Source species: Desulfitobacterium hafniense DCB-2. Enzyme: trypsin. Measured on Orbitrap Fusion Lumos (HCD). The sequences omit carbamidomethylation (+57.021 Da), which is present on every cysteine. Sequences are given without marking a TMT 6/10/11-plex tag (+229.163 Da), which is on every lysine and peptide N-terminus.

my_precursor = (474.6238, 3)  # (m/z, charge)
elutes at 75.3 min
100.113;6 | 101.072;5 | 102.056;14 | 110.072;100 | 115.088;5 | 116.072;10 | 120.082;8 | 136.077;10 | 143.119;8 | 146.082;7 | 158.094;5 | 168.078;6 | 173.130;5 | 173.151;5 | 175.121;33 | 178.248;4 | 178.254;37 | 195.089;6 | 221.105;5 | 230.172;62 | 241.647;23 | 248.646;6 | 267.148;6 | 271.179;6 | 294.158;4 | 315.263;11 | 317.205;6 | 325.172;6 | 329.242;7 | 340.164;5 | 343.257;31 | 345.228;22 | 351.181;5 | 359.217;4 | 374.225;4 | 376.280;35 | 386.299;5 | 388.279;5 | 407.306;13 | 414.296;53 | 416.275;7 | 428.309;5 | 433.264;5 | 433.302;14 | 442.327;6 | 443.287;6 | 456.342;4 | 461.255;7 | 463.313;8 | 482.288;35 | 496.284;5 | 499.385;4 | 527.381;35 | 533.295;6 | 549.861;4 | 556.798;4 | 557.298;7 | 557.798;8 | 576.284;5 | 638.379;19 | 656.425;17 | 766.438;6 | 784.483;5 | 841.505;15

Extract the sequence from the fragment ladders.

The 3+ precursor at m/z 474.6238 corresponds to a neutral mass of 1420.850 Da.

The y ladder begins at 19.018 (water plus a proton) and is read from the C-terminus:
y1 175.121: +156.103 = R
y3 345.228: +170.107 = a mass that would fit A + V, or G + L/I
y4 482.288: +137.060 = H
y 638.379: +156.091 = a mass that would fit R, or G + V
y 766.438: +128.059 = Q
Spacing between the final y ion and MH+: 655.42 = residues left unassigned

b series | from N-terminus | start H+ (1.007):
b1 343.257: +342.250 = L/I with the terminal +229.16
b2 414.296: +71.039 = A
b3 527.381: +113.085 = L/I
b4 656.425: +129.044 = E
b5 784.483: +128.058 = Q
b6 841.505: +57.022 = G

b 841.505 plus y 482.288 differs from the neutral mass plus two protons by 99.07 = V

Reading, N- to C-terminus: LALEQGVH(170.107 Da)R (unresolved stretches are given as masses). Read L as L or I.

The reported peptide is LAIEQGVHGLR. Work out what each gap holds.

170.107: GL, 170.106 by calculation
Its calculated mass is 1420.835 Da, and the precursor gives 1420.850.

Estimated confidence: 0.99
Peaks accounted for:
110.07: H immonium
230.17: cleaved tag
414.30: b2
527.38: b3
482.29: y4
175.12: y1
343.26: b1
241.65: y4(2+)
345.23: y3
638.38: y6
656.43: b4
841.51: b6
102.06: E immonium
315.26: a1
766.44: y7
271.18: y2-17
195.09: int(HG)
101.07: Q immonium
386.30: a2
351.18: int(GVHG)
158.09: y1-17
784.48: b5
294.16: int(GVH)
499.39: a3